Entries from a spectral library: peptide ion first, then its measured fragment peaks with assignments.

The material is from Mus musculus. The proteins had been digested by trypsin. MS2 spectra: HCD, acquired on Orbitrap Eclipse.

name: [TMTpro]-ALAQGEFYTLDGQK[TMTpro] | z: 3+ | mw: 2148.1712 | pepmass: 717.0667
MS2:
120.081 48 = F immonium; 136.076 34 = Y immonium; 187.071 12 = internal GE; 187.144 12; 230.170 7;
247.108 7 = internal YT-H2O; 265.119 7 = internal YT; 280.691 8; 283.145 8; 305.215 9 = tag ion;
344.720 10; 360.104 6; 373.231 21; 376.252 25 = b1; 388.288 6;
394.177 12 = internal FYT-H2O; 412.187 5 = internal FYT; 418.299 6; 437.752 8; 451.321 55 = y1;
489.336 42 = b2; 560.374 54 = b3; 562.354 6 = y2-NH3; 579.379 13 = y2; 604.400 5;
619.375 6 = y3-NH3; 636.401 50 = y3; 660.438 5 = a4; 688.433 43 = b4; 733.418 5 = y4-H2O;
745.454 26 = b5; 751.428 48 = y4; 846.502 13 = y5-H2O; 864.513 15 = y5; 874.497 100 = b6;
965.560 10 = y6; 993.571 7 = a7; 1021.565 38 = b7; 1267.666 5 = b9-H2O; 1268.670 6 = b9-H2O 13C
//
Estimated confidence: near certain, 99%

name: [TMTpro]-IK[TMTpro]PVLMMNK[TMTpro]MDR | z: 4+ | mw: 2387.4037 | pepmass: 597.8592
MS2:
175.119 52 = y1; 230.171 17; 233.181 9; 305.215 24 = tag ion; 388.289 16;
390.304 12 = a1; 418.299 29 = b1; 425.805 36 = b2++; 523.865 20 = b4++; 580.408 23 = b5++;
645.928 9 = b6++; 720.756 10; 738.769 9 = b11+++; 739.104 15 = b11+++ 13C; 743.098 34;
743.432 100; 769.914 22 = y10++; 905.997 10; 908.003 9; 1028.083 9;
1033.575 22; 1034.076 40; 1037.086 24; 1039.593 39; 1049.073 8;
1054.092 8; 1098.574 7 = y6; 1229.614 11 = y7; 1342.698 12 = y8; 1378.684 12;
1381.694 9; 1382.698 9; 1383.701 11; 1384.702 11; 1538.820 46 = y10;
1905.017 7; 1906.017 10; 1908.008 9; 1923.059 10; 1926.055 7
//
Estimated confidence: near certain, 99%

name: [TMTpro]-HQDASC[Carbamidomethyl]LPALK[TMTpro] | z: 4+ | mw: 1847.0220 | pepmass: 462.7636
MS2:
110.071 7 = H immonium; 116.017 7; 141.102 13 = internal PA-CO; 169.097 13 = internal PA; 181.601 8;
207.643 8; 230.154 6; 230.170 8; 285.670 16 = b2++; 305.215 13 = tag ion;
323.225 9; 334.670 8 = b3-NH3++; 343.183 100 = b3++; 364.704 8; 378.702 68 = b4++;
408.220 6; 413.213 47 = b5-H2O++; 414.279 10 = a1; 421.726 8; 422.218 35 = b5++;
430.731 22; 442.274 40 = b1; 447.723 37; 451.320 90 = y1; 456.729 29;
479.230 18; 488.236 26; 493.228 33 = b6-H2O++; 502.233 22 = b6++; 513.271 7;
564.404 56 = y2; 570.332 7 = b2; 635.442 27 = y3; 685.359 12 = b3; 732.495 13 = y4;
756.396 10 = b4; 825.418 12 = b5-H2O; 843.428 12 = b5; 912.450 5; 1003.459 4 = b6
//
Estimated confidence: near certain, 99%

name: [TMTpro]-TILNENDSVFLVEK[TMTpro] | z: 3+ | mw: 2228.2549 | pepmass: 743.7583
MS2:
120.081 31 = F immonium; 181.604 23; 226.082 10 = internal NE-H2O; 230.170 14; 233.165 14 = internal FL-CO;
244.093 12 = internal NE; 261.160 11 = internal FL; 299.099 14; 305.215 13 = tag ion; 406.262 29 = b1;
438.262 13; 451.320 83 = y1; 501.336 10 = b2-H2O; 519.346 78 = b2; 533.300 8;
544.284 9; 552.797 13; 562.352 16 = y2-H2O; 578.795 15; 580.363 100 = y2;
587.308 13; 587.804 15; 596.313 13; 614.333 8; 632.368 15;
632.431 100 = b3; 679.431 71 = y3; 695.350 19; 695.422 12; 746.474 54 = b4;
792.515 24 = y4; 875.516 42 = b5; 939.584 24 = y5; 989.558 9 = b6; 1104.585 16 = b7;
1173.608 37 = b8-H2O; 1191.619 20 = b8; 1273.675 9; 1290.687 10 = b9; 1292.636 13
//
Estimated confidence: near certain, 99%